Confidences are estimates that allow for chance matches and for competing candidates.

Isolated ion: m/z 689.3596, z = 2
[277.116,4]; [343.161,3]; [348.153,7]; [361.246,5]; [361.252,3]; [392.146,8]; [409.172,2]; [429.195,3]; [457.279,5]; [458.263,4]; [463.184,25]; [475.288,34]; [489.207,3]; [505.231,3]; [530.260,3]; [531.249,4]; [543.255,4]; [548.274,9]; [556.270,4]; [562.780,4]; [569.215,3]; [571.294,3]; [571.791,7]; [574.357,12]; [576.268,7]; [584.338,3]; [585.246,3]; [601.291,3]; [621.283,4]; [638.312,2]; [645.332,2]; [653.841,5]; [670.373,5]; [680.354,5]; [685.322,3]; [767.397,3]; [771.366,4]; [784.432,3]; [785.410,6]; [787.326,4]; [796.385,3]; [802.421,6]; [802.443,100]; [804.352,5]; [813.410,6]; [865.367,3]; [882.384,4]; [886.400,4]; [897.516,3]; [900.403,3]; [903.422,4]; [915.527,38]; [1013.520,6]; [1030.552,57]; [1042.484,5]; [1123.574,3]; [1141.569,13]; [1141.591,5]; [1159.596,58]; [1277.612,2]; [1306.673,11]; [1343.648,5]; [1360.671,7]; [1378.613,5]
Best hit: AFEDLNNVNTLK [0.99]
PTMs: none | Molecular formula: C60H96N16O21 | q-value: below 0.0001
Marked peaks: y7 at 802.443; y10 at 1159.596; y9 at 1030.552; y8 at 915.527; y4 at 475.288; b4 at 463.184; y5 at 574.357; y11 at 1306.673; a5 at 548.274; int. FED at 392.146; b3 at 348.153; y10-NH3++ at 571.791; b5 at 576.268; y7-NH3 at 785.410; y9-NH3 at 1013.520; y3 at 361.246; y11++ at 653.841; y4-H2O at 457.279; parent-H2O++ at 680.354; y10-H2O at 1141.591; b7 at 804.352; b7-NH3 at 787.326; b8 at 903.422; b8-NH3 at 886.400; y8++ at 458.263; int. FEDL at 505.231; y10-H2O++ at 571.294; y8-H2O at 897.516; y7-H2O at 784.432; int. DLN at 343.161

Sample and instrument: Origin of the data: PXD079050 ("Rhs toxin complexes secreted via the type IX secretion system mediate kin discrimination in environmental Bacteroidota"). The sample comes from Chryseobacterium nematophagum. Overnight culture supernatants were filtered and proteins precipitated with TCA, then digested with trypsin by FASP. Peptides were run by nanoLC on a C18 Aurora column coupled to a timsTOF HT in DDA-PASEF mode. Conditions of this sample: material: culture supernatant (secreted proteins); genotype: wild type; time: overnight culture; extract: TCA precipitation. Protease used: trypsin. Instrument | timsTOF HT.